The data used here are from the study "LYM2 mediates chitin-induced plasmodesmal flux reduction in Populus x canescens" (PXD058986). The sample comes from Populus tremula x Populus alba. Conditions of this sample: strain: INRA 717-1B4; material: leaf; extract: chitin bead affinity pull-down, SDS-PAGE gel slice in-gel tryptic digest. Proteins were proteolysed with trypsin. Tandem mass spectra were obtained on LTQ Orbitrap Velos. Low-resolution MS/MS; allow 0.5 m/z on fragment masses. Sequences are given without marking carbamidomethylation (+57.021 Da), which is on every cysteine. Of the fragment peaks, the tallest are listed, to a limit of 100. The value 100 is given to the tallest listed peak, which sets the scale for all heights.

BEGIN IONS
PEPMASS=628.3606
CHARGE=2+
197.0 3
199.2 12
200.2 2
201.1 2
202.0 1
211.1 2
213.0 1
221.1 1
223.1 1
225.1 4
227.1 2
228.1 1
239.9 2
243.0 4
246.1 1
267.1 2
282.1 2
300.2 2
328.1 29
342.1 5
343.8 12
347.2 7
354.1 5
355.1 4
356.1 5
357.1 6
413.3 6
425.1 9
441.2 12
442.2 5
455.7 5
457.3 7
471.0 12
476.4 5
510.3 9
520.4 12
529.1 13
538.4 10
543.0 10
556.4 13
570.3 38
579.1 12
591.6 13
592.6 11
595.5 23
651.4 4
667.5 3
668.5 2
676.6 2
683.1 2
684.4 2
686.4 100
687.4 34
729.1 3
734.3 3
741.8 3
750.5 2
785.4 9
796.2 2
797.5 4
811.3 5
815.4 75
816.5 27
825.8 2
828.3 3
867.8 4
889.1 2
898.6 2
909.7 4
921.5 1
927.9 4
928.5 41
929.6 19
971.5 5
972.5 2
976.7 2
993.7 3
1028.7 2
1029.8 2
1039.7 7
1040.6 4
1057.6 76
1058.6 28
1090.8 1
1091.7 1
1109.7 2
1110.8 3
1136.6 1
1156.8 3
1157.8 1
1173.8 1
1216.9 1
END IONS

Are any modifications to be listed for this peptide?
No, none to report.

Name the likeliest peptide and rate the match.
VVEIEPLETVK (0.99)

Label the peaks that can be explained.
y6 686.4
y9 1057.6
y7 815.4
y8 928.5
b5 570.3
y6 13C 687.4
b3 328.1
y9 13C 1058.6
y7 13C 816.5
y8 13C 929.6
y10 2+ 579.1
b4 441.2
b2 199.2
y6 2+ 343.8
y9-H2O 2+ 520.4
y9-H2O 1039.7
y3 347.2
a4 413.3
y4 476.4
b4 13C 442.2
y7-H2O 797.5
b6 667.5
y10 1156.8
a3 300.2
y2 246.1
y10 13C 1157.8

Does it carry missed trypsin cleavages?
Zero missed sites.

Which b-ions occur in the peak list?
b2, b3, b4, b5 and b6.

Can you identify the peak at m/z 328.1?
The peak at m/z 328.1 belongs to b3, i.e. the first 3 residues (VVE), charge 1+.